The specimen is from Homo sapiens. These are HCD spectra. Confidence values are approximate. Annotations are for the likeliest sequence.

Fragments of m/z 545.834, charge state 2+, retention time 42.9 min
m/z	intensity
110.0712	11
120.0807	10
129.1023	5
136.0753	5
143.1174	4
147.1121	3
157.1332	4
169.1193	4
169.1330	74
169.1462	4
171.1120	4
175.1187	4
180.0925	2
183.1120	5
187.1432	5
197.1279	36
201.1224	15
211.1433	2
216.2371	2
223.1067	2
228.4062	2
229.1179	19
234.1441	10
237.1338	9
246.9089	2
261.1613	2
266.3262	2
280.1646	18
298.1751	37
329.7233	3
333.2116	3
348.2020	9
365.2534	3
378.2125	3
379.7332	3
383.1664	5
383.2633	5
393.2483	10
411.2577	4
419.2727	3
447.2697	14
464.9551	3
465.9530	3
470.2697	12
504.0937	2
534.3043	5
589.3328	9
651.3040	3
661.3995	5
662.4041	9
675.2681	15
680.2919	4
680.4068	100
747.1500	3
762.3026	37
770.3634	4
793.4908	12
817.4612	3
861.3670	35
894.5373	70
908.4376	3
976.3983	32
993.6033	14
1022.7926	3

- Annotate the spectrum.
  - 147.11: y1+ +K
- 234.14: y2+ +S
- 333.21: y3+ +V
- 470.27: y4+ +H
- 680.41: y6+ +PL
- 793.49: y7+ +I
- 894.54: y8+ +T
- 993.60: y9+ +V
- 197.13: b2+ +PV
- 298.18: b3+ +T
- 411.26: b4+ +I
- 379.73: b7++ +PLH
- 129.10: y1-H2O+
- 280.16: b3-H2O+
- 393.25: b4-H2O+
- 169.13: a2+
- 383.26: a4+
- 183.11: VT-H2O internal
- 201.12: VT internal
- 211.14: IP internal
- 237.13: HV internal
- 348.20: PLH internal
- 447.27: PLHV internal
- 534.30: PLHVS internal
- 110.07: H immonium

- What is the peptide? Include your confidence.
  PVTIPLHVSK (99%)